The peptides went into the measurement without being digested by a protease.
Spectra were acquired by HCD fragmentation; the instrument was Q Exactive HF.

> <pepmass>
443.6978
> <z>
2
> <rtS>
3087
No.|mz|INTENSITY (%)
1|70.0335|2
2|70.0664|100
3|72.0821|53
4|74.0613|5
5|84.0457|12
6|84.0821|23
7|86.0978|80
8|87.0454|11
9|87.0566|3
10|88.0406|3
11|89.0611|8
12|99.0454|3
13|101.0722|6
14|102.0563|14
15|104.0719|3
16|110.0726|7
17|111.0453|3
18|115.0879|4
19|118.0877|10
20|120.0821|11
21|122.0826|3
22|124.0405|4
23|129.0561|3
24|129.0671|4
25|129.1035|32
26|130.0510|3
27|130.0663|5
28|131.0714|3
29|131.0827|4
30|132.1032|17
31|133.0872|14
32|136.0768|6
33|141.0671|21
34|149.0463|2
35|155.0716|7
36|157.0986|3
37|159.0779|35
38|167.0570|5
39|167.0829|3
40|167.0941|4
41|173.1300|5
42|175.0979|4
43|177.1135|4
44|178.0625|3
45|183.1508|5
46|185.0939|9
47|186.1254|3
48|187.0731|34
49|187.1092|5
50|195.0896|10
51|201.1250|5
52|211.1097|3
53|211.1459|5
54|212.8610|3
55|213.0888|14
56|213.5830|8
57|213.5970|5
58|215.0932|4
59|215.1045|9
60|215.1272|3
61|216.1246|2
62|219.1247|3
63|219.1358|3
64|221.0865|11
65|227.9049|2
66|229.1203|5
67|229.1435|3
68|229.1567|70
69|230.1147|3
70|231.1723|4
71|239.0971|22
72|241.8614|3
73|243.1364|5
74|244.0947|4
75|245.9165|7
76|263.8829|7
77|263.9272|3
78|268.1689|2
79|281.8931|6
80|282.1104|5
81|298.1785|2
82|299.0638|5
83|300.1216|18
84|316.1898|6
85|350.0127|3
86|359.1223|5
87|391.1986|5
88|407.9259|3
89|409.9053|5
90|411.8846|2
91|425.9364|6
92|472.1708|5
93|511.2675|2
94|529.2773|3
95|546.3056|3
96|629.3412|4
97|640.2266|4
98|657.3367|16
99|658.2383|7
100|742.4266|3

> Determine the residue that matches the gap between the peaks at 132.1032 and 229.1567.
The peaks are 97.0535 apart, matching proline (P) with residue mass 97.0528.

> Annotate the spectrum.
132.10 y1 +L, 229.16 y2 +P, 316.19 y3 +S, 187.07 b2 +GE, 244.09 b3 +G, 359.12 b4 +D, 658.24 b7 +PDS, 211.15 y2-H2O, 298.18 y3-H2O, 640.23 b7-H2O, 159.08 a2, 282.11 int. PDS-H2O, 300.12 int. PDS, 70.07 immonium P, 84.05 immonium E-H2O, 86.10 immonium L/I, 88.04 immonium D, 102.06 immonium E

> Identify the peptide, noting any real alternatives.
1. GEGDPDSPL | very strong

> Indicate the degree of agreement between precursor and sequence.
Taking 443.6931 as the calculated m/z, the error equals +10.7 ppm.